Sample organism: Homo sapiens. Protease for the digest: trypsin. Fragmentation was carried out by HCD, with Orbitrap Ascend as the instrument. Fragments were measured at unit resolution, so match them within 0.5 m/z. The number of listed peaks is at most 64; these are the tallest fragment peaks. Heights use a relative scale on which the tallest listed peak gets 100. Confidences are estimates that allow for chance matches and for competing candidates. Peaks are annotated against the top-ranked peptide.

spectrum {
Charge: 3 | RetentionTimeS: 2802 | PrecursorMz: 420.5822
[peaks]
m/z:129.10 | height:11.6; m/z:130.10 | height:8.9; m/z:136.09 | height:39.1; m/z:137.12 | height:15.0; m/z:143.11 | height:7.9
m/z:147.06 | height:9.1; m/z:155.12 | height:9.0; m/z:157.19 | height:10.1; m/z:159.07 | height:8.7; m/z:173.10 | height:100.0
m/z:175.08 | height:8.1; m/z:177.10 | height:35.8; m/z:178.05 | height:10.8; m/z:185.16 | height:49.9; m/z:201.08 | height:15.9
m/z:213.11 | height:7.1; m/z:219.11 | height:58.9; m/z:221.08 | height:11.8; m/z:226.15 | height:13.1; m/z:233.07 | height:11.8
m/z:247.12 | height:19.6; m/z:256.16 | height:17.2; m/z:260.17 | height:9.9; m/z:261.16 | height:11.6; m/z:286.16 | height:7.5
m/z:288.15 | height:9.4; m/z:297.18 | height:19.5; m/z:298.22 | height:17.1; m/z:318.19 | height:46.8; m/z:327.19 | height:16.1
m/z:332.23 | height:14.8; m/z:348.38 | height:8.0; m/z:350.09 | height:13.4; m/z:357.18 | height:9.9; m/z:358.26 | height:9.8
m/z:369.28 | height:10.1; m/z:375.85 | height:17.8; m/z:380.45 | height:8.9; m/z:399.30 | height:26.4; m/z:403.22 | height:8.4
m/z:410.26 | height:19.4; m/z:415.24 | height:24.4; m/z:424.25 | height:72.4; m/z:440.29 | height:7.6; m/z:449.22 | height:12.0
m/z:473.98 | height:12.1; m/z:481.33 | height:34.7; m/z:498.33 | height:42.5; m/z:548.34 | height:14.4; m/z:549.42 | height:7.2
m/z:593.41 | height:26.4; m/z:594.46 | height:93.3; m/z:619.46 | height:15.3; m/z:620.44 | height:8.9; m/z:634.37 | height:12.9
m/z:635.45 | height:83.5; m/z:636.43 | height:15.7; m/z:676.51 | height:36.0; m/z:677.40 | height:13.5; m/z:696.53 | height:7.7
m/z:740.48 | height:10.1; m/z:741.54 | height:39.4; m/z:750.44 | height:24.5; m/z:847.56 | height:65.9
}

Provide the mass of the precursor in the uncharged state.
1258.725 Da [(m/z − 1.00728) × 3].

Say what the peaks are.
m/z 185.16: y1
m/z 286.16: y2
m/z 399.30: y3
m/z 498.33: y4
m/z 635.45: y5
m/z 318.19: y5^2
m/z 750.44: y6
m/z 375.85: y6^2
m/z 847.56: y7
m/z 424.25: y7^2
m/z 473.98: y8^2
m/z 201.08: b2
m/z 256.16: b5^2
m/z 481.33: y4-NH3
m/z 173.10: a2
m/z 636.43: y5 M+1

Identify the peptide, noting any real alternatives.
SLLVPDHVITR[+10.0083], 0.99

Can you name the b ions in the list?
b2 and b5.